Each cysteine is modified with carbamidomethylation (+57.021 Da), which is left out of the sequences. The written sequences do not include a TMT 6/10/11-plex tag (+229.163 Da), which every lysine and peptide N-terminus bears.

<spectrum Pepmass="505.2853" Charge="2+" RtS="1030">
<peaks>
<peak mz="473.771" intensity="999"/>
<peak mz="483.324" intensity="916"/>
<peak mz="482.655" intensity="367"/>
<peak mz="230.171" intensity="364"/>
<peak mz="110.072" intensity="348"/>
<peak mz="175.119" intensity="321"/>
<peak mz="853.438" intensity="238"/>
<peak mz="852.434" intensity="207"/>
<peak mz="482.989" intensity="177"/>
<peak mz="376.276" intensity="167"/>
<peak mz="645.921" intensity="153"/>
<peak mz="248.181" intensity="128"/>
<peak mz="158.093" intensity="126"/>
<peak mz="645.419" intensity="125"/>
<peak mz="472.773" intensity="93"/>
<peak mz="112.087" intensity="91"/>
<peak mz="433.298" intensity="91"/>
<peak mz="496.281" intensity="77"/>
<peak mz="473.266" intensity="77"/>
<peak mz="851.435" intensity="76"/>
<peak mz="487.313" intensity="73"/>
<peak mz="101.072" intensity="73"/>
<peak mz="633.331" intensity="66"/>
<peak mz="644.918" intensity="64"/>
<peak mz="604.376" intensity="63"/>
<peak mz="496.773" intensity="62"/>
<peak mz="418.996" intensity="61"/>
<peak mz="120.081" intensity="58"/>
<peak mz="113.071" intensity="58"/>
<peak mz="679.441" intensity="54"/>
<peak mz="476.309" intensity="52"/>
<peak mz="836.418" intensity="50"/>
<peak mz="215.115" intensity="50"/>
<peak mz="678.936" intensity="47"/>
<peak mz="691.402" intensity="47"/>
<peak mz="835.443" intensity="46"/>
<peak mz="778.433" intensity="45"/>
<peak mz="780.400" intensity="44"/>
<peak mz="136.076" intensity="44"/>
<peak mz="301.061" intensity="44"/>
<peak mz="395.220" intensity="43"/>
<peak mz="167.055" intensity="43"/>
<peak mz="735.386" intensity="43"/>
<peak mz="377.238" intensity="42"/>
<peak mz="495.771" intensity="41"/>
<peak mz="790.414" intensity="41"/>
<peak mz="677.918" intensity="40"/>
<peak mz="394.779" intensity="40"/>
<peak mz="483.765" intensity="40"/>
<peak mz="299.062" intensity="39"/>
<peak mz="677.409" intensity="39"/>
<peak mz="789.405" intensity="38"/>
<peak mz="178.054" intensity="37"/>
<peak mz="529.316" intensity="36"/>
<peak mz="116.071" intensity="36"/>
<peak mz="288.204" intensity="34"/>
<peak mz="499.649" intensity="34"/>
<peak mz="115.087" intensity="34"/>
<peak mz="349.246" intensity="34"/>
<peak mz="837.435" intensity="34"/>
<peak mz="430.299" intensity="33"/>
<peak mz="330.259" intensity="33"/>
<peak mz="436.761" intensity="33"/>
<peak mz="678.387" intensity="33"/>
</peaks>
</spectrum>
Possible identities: {"FVQSSGR": 0.98}
Modifications: only the fixed ones; Share of listed intensity explained: 23%; Backbone bonds with an ion: 6 of 6; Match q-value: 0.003; Order not shown by the fragments: none
Peak labels: 101.072 [Q immonium], 112.087 [R-NH3 immonium], 120.081 [F immonium], 158.093 [y1-NH3], 175.119 [y1], 215.115 [y2-NH3], 230.171 [cleaved tag], 349.246 [a1], 377.238 [b1], 476.309 [b2], 496.281 [p-H2O++], 496.773 [p-NH3++], 604.376 [b3], 633.331 [y6], 691.402 [b4], 778.433 [b5], 835.443 [b6]

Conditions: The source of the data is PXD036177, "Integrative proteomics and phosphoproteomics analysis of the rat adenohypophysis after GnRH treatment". Material from Rattus norvegicus was analysed. Recorded for this sample: material: adenohypophysis; multiplexed conditions: negative control and GnRH (gonadorelin) treated. The peptides result from digestion with trypsin. Acquisition: HCD on Q Exactive HF.